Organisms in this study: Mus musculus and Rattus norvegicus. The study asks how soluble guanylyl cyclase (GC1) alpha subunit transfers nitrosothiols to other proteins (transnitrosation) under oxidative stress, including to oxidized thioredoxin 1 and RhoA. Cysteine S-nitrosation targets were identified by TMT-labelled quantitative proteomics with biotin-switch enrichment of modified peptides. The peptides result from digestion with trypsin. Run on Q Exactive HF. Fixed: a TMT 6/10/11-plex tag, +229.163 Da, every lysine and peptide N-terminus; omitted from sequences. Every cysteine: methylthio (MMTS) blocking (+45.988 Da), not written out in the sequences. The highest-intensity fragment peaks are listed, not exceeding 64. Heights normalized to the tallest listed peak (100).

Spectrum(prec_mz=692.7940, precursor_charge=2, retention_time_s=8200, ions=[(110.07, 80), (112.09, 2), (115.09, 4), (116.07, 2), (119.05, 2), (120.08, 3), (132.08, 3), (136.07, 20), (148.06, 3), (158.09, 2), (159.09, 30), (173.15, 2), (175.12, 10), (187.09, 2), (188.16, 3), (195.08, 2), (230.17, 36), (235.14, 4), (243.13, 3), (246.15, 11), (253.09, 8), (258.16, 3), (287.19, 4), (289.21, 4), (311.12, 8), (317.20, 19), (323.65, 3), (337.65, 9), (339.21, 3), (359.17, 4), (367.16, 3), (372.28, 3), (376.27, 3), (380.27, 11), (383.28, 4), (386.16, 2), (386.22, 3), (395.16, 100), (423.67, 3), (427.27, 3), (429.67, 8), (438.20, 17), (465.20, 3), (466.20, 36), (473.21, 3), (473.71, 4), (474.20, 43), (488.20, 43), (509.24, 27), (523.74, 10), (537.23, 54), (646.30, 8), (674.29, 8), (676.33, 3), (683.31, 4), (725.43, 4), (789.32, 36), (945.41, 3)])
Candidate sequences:
1. SCAHDWVYE, probability 0.99
Modified residues: only the fixed ones; Chemical formula: C58[13C]4H86N13[15N]O18S2; Calculated mass: 1383.5790 Da; Precursor mass error: -4.0 ppm; Intensity explained: 74%; Bond coverage: 8 of 8; Precursor neutral mass: 1383.573 Da; Residues whose order the peaks leave open: none
Fragment assignments:
mz,ion
110.07,immonium H
136.07,immonium Y
148.06,y1
159.09,immonium W
230.17,intact tag
253.09,internal-HD
289.21,a1
311.12,y2
317.20,b1
337.65,b4^2+
386.16,b5-H2O^2+
395.16,b5^2+
438.20,a2
466.20,b2
488.20,b6^2+
509.24,a3
537.23,b3
646.30,a4
674.29,b4
789.32,b5